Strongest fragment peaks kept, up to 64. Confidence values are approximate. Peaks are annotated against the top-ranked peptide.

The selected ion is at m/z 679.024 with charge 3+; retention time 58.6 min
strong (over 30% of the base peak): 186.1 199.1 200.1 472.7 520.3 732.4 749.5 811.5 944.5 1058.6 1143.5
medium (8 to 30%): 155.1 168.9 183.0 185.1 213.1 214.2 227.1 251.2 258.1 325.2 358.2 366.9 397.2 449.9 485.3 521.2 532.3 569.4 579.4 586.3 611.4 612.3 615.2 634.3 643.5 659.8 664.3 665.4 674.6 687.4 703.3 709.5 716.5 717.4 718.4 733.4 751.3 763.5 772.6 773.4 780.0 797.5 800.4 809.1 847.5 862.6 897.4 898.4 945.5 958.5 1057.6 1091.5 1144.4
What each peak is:
185.1	y(1) +R[Label:13C(6)15N(4)]
397.2	y(3) +VL
569.4	y(5) +GD
732.4	y(6) +Y
366.9	y(6)++
847.5	y(7) +D
944.5	y(8) +P
780.0	y(14)++
227.1	b(2) +LI
643.5	b(12)-H2O++
199.1	a(2) or y(3)++
472.7	b(9)++ or y(8)++
1091.5	y(9) or b(10)
733.4	y(6) iso1
945.5	y(8) iso1
Candidate sequences: {"LINK[Label:13C(6)15N(2)]PGPDTFPDYGDVLR[Label:13C(6)15N(4)]": "firm"}
PTMs: a heavy SILAC label on K4 and a heavy SILAC label on R18; Chemical formula: C80[13C]12H141N17[15N]6O28; Share of listed intensity explained: 32%; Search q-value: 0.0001; Neutral mass: 2034.050 Da

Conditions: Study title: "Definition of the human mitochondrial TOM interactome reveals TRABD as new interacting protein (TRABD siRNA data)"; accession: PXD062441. The sample material stems from Homo sapiens. Peptides were produced with trypsin as the protease. The spectra come from Orbitrap Ascend, and fragmentation was by HCD. Low-resolution MS/MS; allow 0.5 m/z on fragment masses.